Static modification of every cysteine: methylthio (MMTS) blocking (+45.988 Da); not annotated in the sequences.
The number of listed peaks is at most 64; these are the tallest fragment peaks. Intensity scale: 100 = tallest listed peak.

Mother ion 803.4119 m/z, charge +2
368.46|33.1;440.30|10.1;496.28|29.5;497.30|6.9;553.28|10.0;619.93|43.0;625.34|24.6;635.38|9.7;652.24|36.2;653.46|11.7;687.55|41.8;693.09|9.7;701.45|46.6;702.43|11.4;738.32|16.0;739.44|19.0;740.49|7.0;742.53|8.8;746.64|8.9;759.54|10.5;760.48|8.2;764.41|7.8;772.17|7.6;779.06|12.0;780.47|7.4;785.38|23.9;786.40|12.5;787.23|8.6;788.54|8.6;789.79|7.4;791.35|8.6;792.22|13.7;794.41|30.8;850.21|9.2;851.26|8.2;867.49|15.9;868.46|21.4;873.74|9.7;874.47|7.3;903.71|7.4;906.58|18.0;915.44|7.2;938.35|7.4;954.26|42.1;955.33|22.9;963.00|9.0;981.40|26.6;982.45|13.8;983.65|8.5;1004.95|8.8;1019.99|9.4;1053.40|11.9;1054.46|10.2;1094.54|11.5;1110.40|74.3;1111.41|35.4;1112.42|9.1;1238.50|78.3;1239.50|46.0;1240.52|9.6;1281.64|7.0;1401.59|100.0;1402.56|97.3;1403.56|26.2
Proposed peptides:
1) NPLDLVSELEKYW: 99%
Modifications: none | Formula: C75H112N16O23 | Error: +0.4 ppm | Intensity explained: 67% | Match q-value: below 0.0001 | Taxon: Bemisia tabaci | Observed mass: 1604.809 Da | Order taken from the database: P2-L3
Interpreted peaks:
- b4, 440.30
- y3, 496.28
- y3 isotope, 497.30
- b5, 553.28
- b11^2+, 619.93
- y4, 625.34
- b6-NH3, 635.38
- b6, 652.24
- b12^2+, 701.45
- y5, 738.32
- b7, 739.44
- b7 isotope, 740.49
- y12^2+, 746.64
- prec-H2O^2+, 794.41
- y6, 867.49
- b8, 868.46
- y7, 954.26
- y7 isotope, 955.33
- b9, 981.40
- b9 isotope, 982.45
- y8, 1053.40
- b10, 1110.40
- b10 isotope, 1111.41
- b11, 1238.50
- b11 isotope, 1239.50
- y10, 1281.64
- b12, 1401.59
- b12 isotope, 1402.56

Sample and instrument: Species: Bemisia tabaci. Recorded for this sample: material: whole adult insects; medium: cotton seedlings. For digestion, trypsin was used. Acquisition instrument: LTQ Orbitrap Velos. The fragment scans are low resolution (about ±0.5 m/z).